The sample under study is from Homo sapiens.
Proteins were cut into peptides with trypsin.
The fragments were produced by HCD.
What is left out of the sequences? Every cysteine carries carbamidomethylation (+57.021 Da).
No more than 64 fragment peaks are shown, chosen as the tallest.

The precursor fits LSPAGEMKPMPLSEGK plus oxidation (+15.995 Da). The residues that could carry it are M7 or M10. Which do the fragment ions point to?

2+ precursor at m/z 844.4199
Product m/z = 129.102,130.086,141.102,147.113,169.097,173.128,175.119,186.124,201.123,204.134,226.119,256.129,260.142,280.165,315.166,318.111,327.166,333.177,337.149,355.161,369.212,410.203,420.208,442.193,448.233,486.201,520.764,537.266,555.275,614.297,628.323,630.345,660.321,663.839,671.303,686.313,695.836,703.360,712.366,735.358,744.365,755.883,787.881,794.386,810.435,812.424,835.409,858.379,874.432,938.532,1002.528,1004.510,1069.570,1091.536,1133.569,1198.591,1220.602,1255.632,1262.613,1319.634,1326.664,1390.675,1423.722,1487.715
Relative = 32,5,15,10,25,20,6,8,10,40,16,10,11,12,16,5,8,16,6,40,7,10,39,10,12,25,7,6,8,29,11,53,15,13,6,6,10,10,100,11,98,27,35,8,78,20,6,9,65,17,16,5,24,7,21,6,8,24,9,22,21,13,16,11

Putting the modification on M10 matches b7 at 686.313, y8 at 874.432 and y9 at 1002.528; putting it on M7 does not. Localized to M10: LSPAGEMKPM(+15.99)PLSEGK.

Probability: 99%
Fragment annotation: y1 = 147.113, y2 = 204.134, y3 = 333.177, y4 = 420.208, y6 = 630.345, y8 = 874.432, y9 = 1002.528, y10 = 1133.569, y11 = 1262.613, y12 = 1319.634, y12^2 = 660.321, y13 = 1390.675, y13^2 = 695.836, y14 = 1487.715, y14^2 = 744.365, y15^2 = 787.881, b2 = 201.123, b4 = 369.212, b6 = 555.275, b7 = 686.313, y1-18 = 129.102, y1-17 = 130.086, y2-18 = 186.124, y3-18 = 315.166, y8-64 = 810.435, y9-64 = 938.532, y10-64 = 1069.570, y12-64 = 1255.632, y12-64^2 = 628.323, y13-64 = 1326.664, y13-64^2 = 663.839, y14-64 = 1423.722, y14-64^2 = 712.366, y14-18^2 = 735.358, y15-64^2 = 755.883, b3-18 = 280.165, b6-18 = 537.266, a2 = 173.128, precursor-64^2 = 812.424, internal PA-28 = 141.102, internal PA = 169.097, internal PAG = 226.119, internal SPA = 256.129, internal MK = 260.142, internal GEM = 318.111, internal PAGE = 355.161, internal PAGEM = 486.201, internal PAGEMK = 614.297, internal PM(+15.99)PLSE = 671.303